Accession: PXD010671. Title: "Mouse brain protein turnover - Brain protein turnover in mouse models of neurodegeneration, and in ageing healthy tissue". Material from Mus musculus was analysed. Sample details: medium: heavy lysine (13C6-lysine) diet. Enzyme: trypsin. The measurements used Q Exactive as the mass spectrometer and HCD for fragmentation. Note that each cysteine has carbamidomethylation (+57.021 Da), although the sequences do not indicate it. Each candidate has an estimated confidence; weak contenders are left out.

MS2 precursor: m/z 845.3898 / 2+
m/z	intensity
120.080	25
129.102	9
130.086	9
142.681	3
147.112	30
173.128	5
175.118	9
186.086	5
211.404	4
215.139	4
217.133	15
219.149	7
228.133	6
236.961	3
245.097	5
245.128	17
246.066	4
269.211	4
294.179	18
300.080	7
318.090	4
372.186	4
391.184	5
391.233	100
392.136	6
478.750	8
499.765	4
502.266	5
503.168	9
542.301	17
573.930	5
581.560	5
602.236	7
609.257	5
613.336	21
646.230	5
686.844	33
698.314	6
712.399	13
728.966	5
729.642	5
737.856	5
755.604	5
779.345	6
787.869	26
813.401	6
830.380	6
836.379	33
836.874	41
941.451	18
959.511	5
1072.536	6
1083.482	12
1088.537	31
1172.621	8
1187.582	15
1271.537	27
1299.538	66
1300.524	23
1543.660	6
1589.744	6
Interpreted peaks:
120.080	immonium F
129.102	y1-H2O
130.086	y1-NH3
147.112	y1
186.086	GQ internal
217.133	PF-CO internal
228.133	QV internal
245.128	PF internal
294.179	y2
300.080	b3-H2O
318.090	b3
391.233	y3
503.168	b5
602.236	b6
686.844	y13++
787.869	y15++
813.401	y7
836.379	precursor-H2O++
836.874	precursor-NH3++
941.451	y9
1088.537	y10
1187.582	y11
1271.537	a13
1299.538	b13
1543.660	b15
Proposed sequence: DSDGQVFGALASEPFK with a sodium ion in place of a proton (+21.982 Da) (unlocalised)
Posterior probability: 0.90
Source protein: Oxidation resistance protein 1 (Oxr1, Q4KMM3) | Protein positions: 761-776